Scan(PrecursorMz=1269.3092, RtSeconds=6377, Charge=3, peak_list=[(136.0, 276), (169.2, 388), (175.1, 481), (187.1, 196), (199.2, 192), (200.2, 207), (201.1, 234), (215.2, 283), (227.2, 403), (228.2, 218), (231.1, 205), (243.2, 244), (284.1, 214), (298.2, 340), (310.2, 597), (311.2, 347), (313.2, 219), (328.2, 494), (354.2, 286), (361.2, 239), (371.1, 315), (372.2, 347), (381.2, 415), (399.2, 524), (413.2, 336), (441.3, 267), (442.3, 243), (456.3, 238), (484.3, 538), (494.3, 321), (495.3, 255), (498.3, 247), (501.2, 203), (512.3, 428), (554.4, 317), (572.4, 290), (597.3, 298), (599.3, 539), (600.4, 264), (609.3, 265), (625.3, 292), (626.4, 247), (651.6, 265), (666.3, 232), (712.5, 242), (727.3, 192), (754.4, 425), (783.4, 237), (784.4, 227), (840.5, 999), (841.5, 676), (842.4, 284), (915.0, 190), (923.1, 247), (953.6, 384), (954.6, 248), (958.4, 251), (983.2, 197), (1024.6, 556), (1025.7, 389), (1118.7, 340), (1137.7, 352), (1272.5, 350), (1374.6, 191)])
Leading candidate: APETLLESSGGLTLDTAADYAGTGVDYLAIGALTHSVR, 90%
Modified residues: none | Elemental formula: C166H265N43O59 | Calculated mass: 3804.9058 Da | Mass error: -0.0 ppm | Explained intensity: 44% | Backbone bonds with an ion: 16 of 37 | Protein's organism: Mycolicibacterium smegmatis | Measured neutral mass: 3804.906 Da | Stretches of unproven order: A1-P2, S8-Y27, S36-V37
Interpreted peaks:
- immonium Y, 136.0
- b2, 169.2
- y1, 175.1
- b4^2+, 200.2
- b3, 298.2
- y3, 361.2
- b4-H2O, 381.2
- b4, 399.2
- b5-H2O, 494.3
- y4, 498.3
- b5, 512.3
- a6, 597.3
- y5, 599.3
- y5 isotope, 600.4
- b6, 625.3
- y6, 712.5
- b7, 754.4
- y7, 783.4
- y8, 840.5
- y9, 953.6
- y9 isotope, 954.6
- y10, 1024.6
- y10 isotope, 1025.7
- y11, 1137.7

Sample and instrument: Derived from Mycolicibacterium smegmatis. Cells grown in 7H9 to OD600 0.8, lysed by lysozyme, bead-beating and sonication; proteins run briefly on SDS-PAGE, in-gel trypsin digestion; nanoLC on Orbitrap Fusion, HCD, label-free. Sample details: material: whole cells; medium: Middlebrook 7H9; time: mid-exponential phase (OD600 0.8); genotype: nagA deletion mutant. The proteins underwent trypsin digestion. Note that the instrument was Orbitrap Fusion. MS2 resolution: low (0.5 m/z tolerance).